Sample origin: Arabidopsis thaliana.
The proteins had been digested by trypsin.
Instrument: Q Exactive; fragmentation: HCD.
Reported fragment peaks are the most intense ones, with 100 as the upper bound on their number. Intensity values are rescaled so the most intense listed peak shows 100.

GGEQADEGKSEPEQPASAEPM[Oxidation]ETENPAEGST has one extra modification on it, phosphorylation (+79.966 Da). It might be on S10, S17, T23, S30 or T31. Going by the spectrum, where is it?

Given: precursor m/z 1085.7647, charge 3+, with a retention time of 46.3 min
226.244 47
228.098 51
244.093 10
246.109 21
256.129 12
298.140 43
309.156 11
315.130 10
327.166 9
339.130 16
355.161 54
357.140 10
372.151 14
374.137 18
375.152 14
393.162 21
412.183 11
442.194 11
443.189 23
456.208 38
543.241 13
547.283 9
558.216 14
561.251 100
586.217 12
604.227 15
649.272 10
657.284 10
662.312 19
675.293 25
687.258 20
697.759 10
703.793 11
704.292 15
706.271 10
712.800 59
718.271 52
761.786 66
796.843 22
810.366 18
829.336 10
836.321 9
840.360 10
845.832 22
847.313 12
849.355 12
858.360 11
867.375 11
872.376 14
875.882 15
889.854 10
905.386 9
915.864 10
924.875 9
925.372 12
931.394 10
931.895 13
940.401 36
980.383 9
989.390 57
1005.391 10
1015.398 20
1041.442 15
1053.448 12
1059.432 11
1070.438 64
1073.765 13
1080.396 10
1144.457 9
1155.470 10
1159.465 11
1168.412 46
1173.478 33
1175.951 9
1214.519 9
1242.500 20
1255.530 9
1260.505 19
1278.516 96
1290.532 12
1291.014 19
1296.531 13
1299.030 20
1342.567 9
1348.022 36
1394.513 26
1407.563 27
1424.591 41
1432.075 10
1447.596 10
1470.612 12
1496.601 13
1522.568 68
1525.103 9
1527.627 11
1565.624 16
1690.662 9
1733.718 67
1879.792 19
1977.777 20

The modification resides on S10; written in full, GGEQADEGKS[Phospho]EPEQPASAEPM[Oxidation]ETENPAEGST. The fragment evidence, b_14^2 at 761.786, b_14 at 1522.568 and y_17 at 1733.718, agrees with S10 but not with S17. The site that agrees with y_12 at 1278.516, b_14 at 1522.568 and y_17 at 1733.718 is S10 and not T23. Fits S10, not S30: y_6 at 561.251, y_12 at 1278.516 and b_14 at 1522.568.

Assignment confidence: high, 99%
Interpreted peaks:
| m/z | ion |
|---|---|
| 561.251 | y_6 |
| 1278.516 | y_12 |
| 1522.568 | b_14 |
| 1733.718 | y_17 |
| 761.786 | b_14^2 |
| 1070.438 | b_11-H3PO4 |
| 712.800 | b_14-H3PO4^2 |
| 989.390 | b_19^2 |
| 355.161 | internal-PEQ |
| 718.271 | internal-PM[Oxidation]ETEN |
| 1168.412 | b_11 |
| 298.140 | internal-AEP |
| 1424.591 | b_14-H3PO4 |
| 456.208 | internal-PASAE |
| 1348.022 | b_25^2 |
| 940.401 | b_19-H3PO4^2 |
| 1407.563 | y_13 |
| 1394.513 | b_13 |
| 675.293 | y_7 |
| 443.189 | b_5 |
| 796.843 | b_16-H3PO4^2 |
| 845.832 | b_16^2 |
| 246.109 | y_3-H2O |
| 393.162 | y_4 |
| 687.258 | b_7 |
| 1977.777 | b_19 |
| 1299.030 | b_25-H3PO4^2 |
| 1291.014 | b_24^2 |
| 1260.505 | y_12-H2O |
| 1879.792 | b_19-H3PO4 |
| 374.137 | internal-EPM[Oxidation] |
| 1565.624 | y_15 |
| 604.227 | internal-PM[Oxidation]ETE |
| 875.882 | b_18-H3PO4^2 |
| 375.152 | y_4-H2O |
| 558.216 | b_6 |
| 372.151 | b_4 |
| 872.376 | b_9 |
| 543.241 | y_6-H2O |
| 1296.531 | b_13-H3PO4 |
| 1496.601 | b_28^2 |
| 925.372 | b_18^2 13C |
| 256.129 | internal-PAS |
| 442.194 | internal-TENP |
| 412.183 | internal-ENPA |
| 697.759 | b_13^2 |
| 244.093 | b_3 |
| 1447.596 | b_28-H3PO4^2 |
| 657.284 | y_7-H2O |
| 840.360 | b_17-H3PO4^2 |
| 1432.075 | b_27^2 |
| 915.864 | b_18-H2O^2 |
| 315.130 | internal-GEQ |
| 924.875 | b_18^2 |
| 327.166 | internal-PASA |
| 1214.519 | y_12-CH4SO |
| 1690.662 | b_16 |
| 980.383 | b_19-H2O^2 |
| 1525.103 | b_29^2 |
| 1175.951 | b_22^2 |
| 905.386 | y_9 |